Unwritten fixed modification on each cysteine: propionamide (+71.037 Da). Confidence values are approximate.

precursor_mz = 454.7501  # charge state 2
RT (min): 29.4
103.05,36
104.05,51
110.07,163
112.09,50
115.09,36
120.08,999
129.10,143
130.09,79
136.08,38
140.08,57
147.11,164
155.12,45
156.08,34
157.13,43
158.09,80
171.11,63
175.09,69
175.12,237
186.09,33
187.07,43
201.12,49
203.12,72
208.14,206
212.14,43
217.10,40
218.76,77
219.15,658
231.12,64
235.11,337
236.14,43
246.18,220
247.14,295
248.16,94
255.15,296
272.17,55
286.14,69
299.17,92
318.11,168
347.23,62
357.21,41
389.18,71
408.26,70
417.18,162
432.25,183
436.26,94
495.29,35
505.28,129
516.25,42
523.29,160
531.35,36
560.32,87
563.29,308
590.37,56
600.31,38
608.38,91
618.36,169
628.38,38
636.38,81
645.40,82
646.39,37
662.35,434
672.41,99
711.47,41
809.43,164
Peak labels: 147.11 y1 | 246.18 y2 | 432.25 y4 | 563.29 y5 | 662.35 y6 | 809.43 y7 | 247.14 b2 | 129.10 y1-H2O | 130.09 y1-NH3 | 357.21 y3-H2O | 219.15 a2 | 187.07 int(GE) | 203.12 int(VM-CO) | 231.12 int(VM) | 286.14 int(GEV) | 318.11 int(MGE) | 417.18 int(VMGE) | 104.05 imm. M | 120.08 imm. F
Suggested sequence: VFVMGEVK
Probability: 0.99
Calculated mass: 907.4837 Da
Precursor error: +2.1 ppm
Matched intensity: 53%
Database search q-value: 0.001
Measured neutral mass: 907.486 Da

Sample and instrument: The protease used was trypsin. Mass spectrometer: Q Exactive.